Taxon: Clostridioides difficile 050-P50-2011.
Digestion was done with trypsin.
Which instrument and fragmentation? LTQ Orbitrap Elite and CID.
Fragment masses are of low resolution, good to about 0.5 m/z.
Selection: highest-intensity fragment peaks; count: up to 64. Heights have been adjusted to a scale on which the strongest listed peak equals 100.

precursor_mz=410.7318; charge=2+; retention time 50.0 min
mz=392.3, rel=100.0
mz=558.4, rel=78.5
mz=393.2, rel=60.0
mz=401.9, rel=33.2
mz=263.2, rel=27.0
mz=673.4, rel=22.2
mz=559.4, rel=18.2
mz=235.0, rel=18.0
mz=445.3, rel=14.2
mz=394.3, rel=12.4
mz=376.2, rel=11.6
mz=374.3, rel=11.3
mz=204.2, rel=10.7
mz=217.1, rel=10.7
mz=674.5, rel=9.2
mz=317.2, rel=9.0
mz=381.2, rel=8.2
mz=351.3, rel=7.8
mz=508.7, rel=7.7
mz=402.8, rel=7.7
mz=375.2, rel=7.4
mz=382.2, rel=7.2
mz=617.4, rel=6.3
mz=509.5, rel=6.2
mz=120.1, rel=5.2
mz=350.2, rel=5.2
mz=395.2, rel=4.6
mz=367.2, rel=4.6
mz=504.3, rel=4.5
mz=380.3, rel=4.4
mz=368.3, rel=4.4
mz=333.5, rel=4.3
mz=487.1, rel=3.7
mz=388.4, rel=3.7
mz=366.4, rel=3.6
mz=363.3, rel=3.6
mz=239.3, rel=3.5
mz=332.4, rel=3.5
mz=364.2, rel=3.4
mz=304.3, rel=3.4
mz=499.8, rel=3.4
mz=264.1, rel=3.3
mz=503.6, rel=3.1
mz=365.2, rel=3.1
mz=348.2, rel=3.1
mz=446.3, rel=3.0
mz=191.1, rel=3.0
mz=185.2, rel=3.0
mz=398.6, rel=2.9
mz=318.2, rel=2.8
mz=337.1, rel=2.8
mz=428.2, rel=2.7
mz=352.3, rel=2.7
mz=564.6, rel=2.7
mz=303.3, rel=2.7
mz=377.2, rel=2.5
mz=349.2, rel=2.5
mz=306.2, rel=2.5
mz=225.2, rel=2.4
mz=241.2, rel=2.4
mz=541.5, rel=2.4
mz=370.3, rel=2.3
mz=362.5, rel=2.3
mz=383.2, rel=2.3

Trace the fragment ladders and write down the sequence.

The uncharged mass of the precursor at m/z 410.7318 (2+) is 819.449 Da.

Reading from the C-terminal end, the y series starts at water plus a proton (19.018):
y2 204.2: +185.2 = a mass that would fit A + N, or G + K/Q
y3 317.2: +113.0 = L/I
y4 445.3: +128.1 = K/Q
y5 558.4: +113.1 = L/I
y6 673.4: +115.0 = D
Going from the last y ion to the whole peptide (MH+): 147.1 = F

We read the b series from the N-terminus, starting from a proton (1.007):
b2 263.2: +262.2 = a mass that would fit D + F, or D + M(+15.99), or M + M, or V + Y
b3 376.2: +113.0 = L/I
b4 504.3: +128.1 = K/Q
b5 617.4: +113.1 = L/I
Subtract the last b ion from the whole peptide (MH+, less water): 185.0 = a mass that would fit A + N, or G + K/Q

The steps fix FDL(K/Q)L{185.2}, where a mass stands for residues that they leave open. Each L may be isoleucine.

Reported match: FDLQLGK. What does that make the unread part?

GK weighs 185.116, for the gap of 185.2.
The whole peptide comes to 819.449 Da, against 819.449 measured.

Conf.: 99%
Peak annotations:
- y2, 204.2
- a2, 235.0
- b2, 263.2
- y3, 317.2
- a3, 348.2
- b3, 376.2
- b3+i, 377.2
- p-H2O^2, 401.9
- y4, 445.3
- y4+i, 446.3
- b4, 504.3
- y5, 558.4
- y5+i, 559.4
- b5, 617.4
- y6, 673.4